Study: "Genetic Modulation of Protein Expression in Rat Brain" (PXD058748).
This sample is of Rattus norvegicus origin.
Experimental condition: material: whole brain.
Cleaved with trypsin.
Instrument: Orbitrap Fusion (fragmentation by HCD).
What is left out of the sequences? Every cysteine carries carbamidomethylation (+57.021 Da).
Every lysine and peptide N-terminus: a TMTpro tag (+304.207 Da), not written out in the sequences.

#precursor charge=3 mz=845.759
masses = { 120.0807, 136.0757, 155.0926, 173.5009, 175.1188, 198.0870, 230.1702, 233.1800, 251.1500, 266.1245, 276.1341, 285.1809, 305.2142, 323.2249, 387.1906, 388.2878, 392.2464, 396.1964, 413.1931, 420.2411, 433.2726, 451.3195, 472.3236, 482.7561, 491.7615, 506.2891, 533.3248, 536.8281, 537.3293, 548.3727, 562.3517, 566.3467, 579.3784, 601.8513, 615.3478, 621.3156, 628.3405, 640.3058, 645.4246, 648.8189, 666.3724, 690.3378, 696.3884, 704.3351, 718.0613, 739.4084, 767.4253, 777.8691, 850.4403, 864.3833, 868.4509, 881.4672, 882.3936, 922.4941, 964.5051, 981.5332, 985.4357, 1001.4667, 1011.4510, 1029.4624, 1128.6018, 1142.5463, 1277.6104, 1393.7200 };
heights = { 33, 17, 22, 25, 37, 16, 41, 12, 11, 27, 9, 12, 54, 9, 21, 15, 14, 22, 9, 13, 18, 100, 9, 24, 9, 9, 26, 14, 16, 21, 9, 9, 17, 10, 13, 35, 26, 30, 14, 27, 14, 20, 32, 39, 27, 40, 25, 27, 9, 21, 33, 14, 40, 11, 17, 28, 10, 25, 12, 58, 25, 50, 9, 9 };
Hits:
1) SGGDCTFIHQFIECQK: 99%
Molecular formula: C98[13C]14H173N25[15N]4O33S2 | Backbone bonds with an ion: 13 of 15 | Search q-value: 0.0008 | Protein: Sarcolemmal membrane-associated protein (Slmap, P0C219) | Residues: 424-439 | Measured neutral mass: 2534.255 Da
Peak labels: imm(F) = 120.0807, internal IH = 251.1500, internal HQ = 266.1245, internal QF = 276.1341, cleaved tag = 305.2142, b1 = 392.2464, internal HQF = 413.1931, y1 = 451.3195, y5-17^2+ = 482.7561, b3 = 506.2891, y2-17 = 562.3517, y2 = 579.3784, b4 = 621.3156, b9^2+ = 640.3058, b10^2+ = 704.3351, y3 = 739.4084, b11^2+ = 777.8691, y4-18 = 850.4403, b6-18 = 864.3833, y4 = 868.4509, b6 = 882.3936, y5-17 = 964.5051, y5 = 981.5332, a7 = 1001.4667, b7-18 = 1011.4510, b7 = 1029.4624, y6 = 1128.6018, b8 = 1142.5463, y8 = 1393.7200